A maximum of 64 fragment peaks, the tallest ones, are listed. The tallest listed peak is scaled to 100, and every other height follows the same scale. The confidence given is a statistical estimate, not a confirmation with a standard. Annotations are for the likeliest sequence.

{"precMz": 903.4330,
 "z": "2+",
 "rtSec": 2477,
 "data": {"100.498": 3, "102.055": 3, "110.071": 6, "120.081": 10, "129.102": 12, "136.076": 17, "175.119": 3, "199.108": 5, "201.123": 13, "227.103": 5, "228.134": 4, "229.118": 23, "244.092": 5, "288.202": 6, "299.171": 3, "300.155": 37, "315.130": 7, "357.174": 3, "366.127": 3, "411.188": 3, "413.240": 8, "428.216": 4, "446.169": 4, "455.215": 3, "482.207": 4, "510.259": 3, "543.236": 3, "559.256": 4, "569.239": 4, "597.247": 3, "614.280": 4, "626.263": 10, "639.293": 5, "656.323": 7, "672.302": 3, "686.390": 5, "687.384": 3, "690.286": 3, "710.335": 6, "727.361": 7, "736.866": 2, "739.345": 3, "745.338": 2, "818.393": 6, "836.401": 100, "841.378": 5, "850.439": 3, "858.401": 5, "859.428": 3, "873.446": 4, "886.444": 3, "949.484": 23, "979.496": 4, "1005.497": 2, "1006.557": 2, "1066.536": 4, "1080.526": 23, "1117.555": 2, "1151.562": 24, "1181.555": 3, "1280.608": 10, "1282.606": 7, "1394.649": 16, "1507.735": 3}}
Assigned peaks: 482.207 = y4 | 569.239 = y5 | 626.263 = y6 | 739.345 = y7 | 836.401 = y8 | 949.484 = y9 | 229.118 = b2 | 300.155 = b3 | 413.240 = b4 | 510.259 = b5 | 639.293 = b6 | 710.335 = b7 | 129.102 = y1-H2O | 818.393 = y8-H2O | 745.338 = y14-NH3++ | 201.123 = a2 | 411.188 = int. ALN[-17.0265]E | 559.256 = int. PLGSCT | 102.055 = E immonium
Interpretation: DLALN[-17.0265]EAM[+15.9949]IPLGSCTMK (confidence 65%)
Measured neutral mass: 1804.851 Da

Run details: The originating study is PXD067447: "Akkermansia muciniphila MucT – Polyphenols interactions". The material is from Akkermansia muciniphila ATCC BAA-835. Recorded for this sample: strain: MucT (ATCC BAA-835); material: cells; medium: basal medium; treatment: vehicle control; time: 12 h. Cleaved with trypsin. Acquisition: HCD on Orbitrap Exploris 480.